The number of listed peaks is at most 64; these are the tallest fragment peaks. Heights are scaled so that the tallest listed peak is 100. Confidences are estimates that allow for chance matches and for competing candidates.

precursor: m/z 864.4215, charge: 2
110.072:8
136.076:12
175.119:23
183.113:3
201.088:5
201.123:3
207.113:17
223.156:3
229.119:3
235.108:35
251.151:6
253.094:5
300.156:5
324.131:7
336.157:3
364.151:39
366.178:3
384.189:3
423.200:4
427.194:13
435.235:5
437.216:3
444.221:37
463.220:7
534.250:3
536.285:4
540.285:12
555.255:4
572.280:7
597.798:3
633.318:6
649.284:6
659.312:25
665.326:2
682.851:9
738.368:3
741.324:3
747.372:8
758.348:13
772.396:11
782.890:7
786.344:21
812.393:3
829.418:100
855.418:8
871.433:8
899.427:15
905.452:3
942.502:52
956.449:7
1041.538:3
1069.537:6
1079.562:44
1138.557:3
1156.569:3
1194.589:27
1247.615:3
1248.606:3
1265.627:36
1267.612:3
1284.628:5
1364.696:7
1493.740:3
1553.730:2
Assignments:
- 175.12: y1
- 444.22: y4
- 572.28: y5
- 659.31: y6
- 772.40: y7
- 829.42: y8
- 942.50: y9
- 1079.56: y10
- 540.29: y10++
- 1194.59: y11
- 597.80: y11++
- 1265.63: y12
- 633.32: y12++
- 1364.70: y13
- 682.85: y13++
- 1493.74: y14
- 747.37: y14++
- 782.89: y15++
- 235.11: b2
- 364.15: b3
- 463.22: b4
- 649.28: b6
- 786.34: b7
- 899.43: b8
- 956.45: b9
- 1069.54: b10
- 1156.57: b11
- 1284.63: b12
- 1553.73: b15
- 427.19: y4-NH3
- 555.26: y5-NH3
- 812.39: y8-NH3
- 1247.62: y12-H2O
- 1248.61: y12-NH3
- 738.37: y14-H2O++
- 1138.56: b11-H2O
- 207.11: a2
- 336.16: a3
- 758.35: a7
- 871.43: a8
- 1041.54: a10
- 855.42: precursor-H2O++
- 183.11: internal LS-H2O
- 201.09: internal AE
- 201.12: internal LS
- 223.16: internal HL-CO
- 229.12: internal EV
- 251.15: internal HL
- 253.09: internal DH
- 300.16: internal AEV
- 324.13: internal ADH
- 366.18: internal DHL
- 423.20: internal VADH
- 437.22: internal ADHL
- 110.07: imm(H)
- 136.08: imm(Y)
Assignment: YAEVADHLGLSQPGDR
Confidence: 99%
Runners-up: nothing close
Mods: none
Chemical formula: C74H114N22O26
Theoretical neutral mass: 1726.8275 Da
Mass error: +0.6 ppm
Explained intensity: 97%
Bonds covered: 13 of 15
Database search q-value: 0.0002
Protein match: Aldehyde-alcohol dehydrogenase (VC_2033, Q9KQG5)
Position in protein: 774-789
Species: Vibrio cholerae
Order not fixed by the main ion series: P13-D15

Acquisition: The sample was taken from Vibrio cholerae O1 biovar El Tor str. N16961. The protease used was trypsin. Which instrument? Orbitrap Fusion Lumos.